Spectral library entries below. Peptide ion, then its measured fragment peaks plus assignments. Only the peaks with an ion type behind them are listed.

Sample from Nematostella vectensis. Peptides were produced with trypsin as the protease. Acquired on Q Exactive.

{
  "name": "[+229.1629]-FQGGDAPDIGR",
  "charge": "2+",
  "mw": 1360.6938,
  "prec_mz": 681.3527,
  "mass": [101.0709, 112.0868, 158.0917, 175.1184, 213.0861, 215.1132, 230.1693, 232.1396, 328.1970, 345.2230, 349.2420, 377.2375, 443.2227, 460.2497, 505.2950, 557.3024, 628.3386, 672.8391, 734.3638, 805.4015, 857.4052, 968.4365, 985.4647, 1017.4793],
  "rel_int": [5, 9, 12, 38, 12, 11, 77, 8, 6, 100, 12, 23, 4, 4, 16, 7, 61, 5, 67, 22, 10, 4, 6, 42],
  "annotation": ["imm(Q)", "imm(R-NH3)", "y1-NH3", "y1", "internal PD", "y2-NH3", "whole tag", "y2", "y3-NH3", "y3", "a1", "b1", "y4-NH3", "y4", "b2", "y5", "y6", "p-NH3 2+", "b5", "b6", "y9", "y10-NH3", "y10", "b8"]
}
Conf.: high, 99%